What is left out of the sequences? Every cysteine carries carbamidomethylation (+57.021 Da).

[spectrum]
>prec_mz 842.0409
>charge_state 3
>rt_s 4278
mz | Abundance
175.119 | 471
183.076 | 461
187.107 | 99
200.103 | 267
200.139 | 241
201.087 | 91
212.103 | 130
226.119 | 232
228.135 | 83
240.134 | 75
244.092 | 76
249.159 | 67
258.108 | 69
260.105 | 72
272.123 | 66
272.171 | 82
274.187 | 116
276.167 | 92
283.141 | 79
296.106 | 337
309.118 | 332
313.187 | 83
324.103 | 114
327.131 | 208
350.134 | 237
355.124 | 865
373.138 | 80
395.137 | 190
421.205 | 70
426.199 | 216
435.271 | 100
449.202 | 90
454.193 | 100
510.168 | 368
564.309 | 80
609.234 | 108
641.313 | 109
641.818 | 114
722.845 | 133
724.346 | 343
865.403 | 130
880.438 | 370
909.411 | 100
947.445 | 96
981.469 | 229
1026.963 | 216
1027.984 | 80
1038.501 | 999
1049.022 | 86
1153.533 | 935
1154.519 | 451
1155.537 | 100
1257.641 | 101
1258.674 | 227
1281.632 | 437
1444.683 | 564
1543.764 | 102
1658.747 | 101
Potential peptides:
#1 EAGDVCYADVYKDGTGVCEFLR [confident, 99%]
Mods: only the fixed ones | Precursor error: -1.5 ppm | Intensity explained: 69% | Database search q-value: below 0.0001 | Protein: RRM domain-containing protein (DPMN_009222, A0A9D4N0V1) | Protein's organism: Dreissena polymorpha | Neutral mass: 2523.101 Da | Order taken from the database: E1-A2, C6-Y7, A8-D9, G16-V17, F20-L21
Labelled peaks: 175.119 [y1 +R] | 435.271 [y3 +FL] | 564.309 [y4 +E] | 724.346 [y5 +C] | 880.438 [y7 +GV] | 981.469 [y8 +T] | 1038.501 [y9 +G] | 1153.533 [y10 +D] | 1281.632 [y11 +K] | 641.313 [y11 2+] | 1444.683 [y12 +Y] | 722.845 [y12 2+] | 1543.764 [y13 +V] | 865.403 [y15 2+ +AD] | 1026.963 [y17 2+ +CY] | 201.087 [b2 +EA] | 258.108 [b3 +G] | 373.138 [b4 +D] | 183.076 [b2-H2O] | 355.124 [b4-H2O] | 454.193 [b5-H2O] | 244.092 [AGD internal] | 260.105 [VC internal] | 272.123 [GDV internal] | 296.106 [CY-CO internal] | 324.103 [CY internal] | 350.134 [YAD internal] | 395.137 [CYA internal] | 449.202 [YADV internal] | 510.168 [CYAD internal] | 641.818 [y11 2+ 13C]

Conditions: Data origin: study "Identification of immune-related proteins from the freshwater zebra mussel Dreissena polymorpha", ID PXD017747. Biological source: Dreissena polymorpha. Protein cleavage by trypsin. The experiment used Q Exactive HF as its mass spectrometer.